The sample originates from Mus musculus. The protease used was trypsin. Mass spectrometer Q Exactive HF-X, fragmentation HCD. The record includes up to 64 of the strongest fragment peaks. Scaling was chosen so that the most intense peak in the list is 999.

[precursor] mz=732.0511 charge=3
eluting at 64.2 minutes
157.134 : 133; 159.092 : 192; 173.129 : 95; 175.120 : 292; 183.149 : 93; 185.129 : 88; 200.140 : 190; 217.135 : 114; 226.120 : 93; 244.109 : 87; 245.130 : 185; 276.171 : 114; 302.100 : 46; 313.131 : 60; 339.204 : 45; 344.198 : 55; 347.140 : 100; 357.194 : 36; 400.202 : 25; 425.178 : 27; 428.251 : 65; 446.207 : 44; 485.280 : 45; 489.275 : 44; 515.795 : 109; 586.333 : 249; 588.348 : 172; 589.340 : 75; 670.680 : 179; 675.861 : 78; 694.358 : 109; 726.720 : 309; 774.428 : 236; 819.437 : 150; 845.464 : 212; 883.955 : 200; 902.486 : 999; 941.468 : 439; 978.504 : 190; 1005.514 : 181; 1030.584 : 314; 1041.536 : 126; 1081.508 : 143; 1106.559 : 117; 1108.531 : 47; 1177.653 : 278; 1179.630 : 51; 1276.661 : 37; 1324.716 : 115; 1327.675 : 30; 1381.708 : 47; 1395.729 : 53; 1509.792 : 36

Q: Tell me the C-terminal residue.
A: R, arginine.

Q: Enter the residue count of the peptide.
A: 20 residues.

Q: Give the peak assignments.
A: 175.120 = y1 +R, 588.348 = y5, 774.428 = y6 +W, 845.464 = y7 +A, 902.486 = y8 +G, 1030.584 = y9 +K, 515.795 = y9(2+), 1177.653 = y10 +F, 1324.716 = y11 +F, 1509.792 = y13 +NA, 819.437 = y15(2+) +GA, 883.955 = y16(2+) +E, 941.468 = y17(2+) +D, 1005.514 = y18(2+) +K, 670.680 = y18(3+), 694.358 = y19(3+) +A, 185.129 = b2 +IA, 428.251 = b4 +KD, 400.202 = b8(2+), 157.134 = a2, 200.140 = int(AK), 276.171 = int(FK), 302.100 = int(DEG), 159.092 = Imm-W

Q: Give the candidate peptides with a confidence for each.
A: IAKDEGANAFFKGAWSNVLR
Conf.: high
Not ruled out: none